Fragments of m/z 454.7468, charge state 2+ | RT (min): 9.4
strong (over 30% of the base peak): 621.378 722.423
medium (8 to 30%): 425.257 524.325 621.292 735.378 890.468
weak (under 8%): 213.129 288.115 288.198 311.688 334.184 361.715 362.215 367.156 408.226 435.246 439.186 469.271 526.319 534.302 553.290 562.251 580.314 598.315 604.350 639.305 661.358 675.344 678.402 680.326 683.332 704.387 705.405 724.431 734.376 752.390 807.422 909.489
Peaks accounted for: 288.198 y2; 425.257 y3; 524.325 y4; 621.378 y5; 722.423 y6; 361.715 y6++; 288.115 b3; 621.292 b6; 734.376 b7; 604.350 y5-NH3; 367.156 b4-H2O; 334.184 internal PVH
Likeliest peptide: GETPVHLR, probability 99%
Mods: none; Molecular formula: C39H65N13O12; Calculated monoisotopic mass: 907.4876 Da; Explained intensity: 70%; Bond coverage: 6 of 7; Species: Periconia digitata; Observed mass: 907.479 Da

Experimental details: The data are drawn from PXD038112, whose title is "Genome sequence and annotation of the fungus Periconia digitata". Taxonomy: Periconia digitata. Recorded for this sample: strain: Y3 (CNCM I-4278); material: mycelium. Enzymatic digestion was performed using trypsin. Analysis was carried out on timsTOF Pro.